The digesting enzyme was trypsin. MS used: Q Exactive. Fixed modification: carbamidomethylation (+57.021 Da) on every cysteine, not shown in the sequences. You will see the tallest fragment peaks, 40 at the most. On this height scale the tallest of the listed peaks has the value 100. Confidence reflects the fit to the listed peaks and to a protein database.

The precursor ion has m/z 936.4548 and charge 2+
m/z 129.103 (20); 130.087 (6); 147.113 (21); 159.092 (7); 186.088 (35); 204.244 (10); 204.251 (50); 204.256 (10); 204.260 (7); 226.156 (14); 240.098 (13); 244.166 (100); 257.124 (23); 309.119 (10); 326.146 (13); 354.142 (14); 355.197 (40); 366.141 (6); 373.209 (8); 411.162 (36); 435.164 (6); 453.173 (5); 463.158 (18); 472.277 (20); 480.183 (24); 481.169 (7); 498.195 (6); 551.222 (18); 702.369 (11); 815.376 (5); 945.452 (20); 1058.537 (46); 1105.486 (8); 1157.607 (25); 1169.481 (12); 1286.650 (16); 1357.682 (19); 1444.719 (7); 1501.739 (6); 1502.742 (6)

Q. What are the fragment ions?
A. 147.113 y(1) +K | 244.166 y(2) +P | 373.209 y(3) +E | 472.277 y(4) +V | 702.369 y(6) +TE | 945.452 y(8) +NE | 1058.537 y(9) +L | 1157.607 y(10) +V | 1286.650 y(11) +E | 1357.682 y(12) +A | 1444.719 y(13) +S | 1501.739 y(14) +G | 186.088 b(2) +QG | 257.124 b(3) +A | 129.103 y(1)-H2O | 130.087 y(1)-NH3 | 226.156 y(2)-H2O | 355.197 y(3)-H2O | 240.098 b(3)-NH3 | 354.142 b(4)-NH3 | 411.162 b(5)-NH3 | 498.195 b(6)-NH3 | 1502.742 y(14) isotope

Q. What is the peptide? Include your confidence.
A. QGANGSAEVLNETEVEPK - 99%

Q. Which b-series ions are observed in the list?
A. b2 and b3.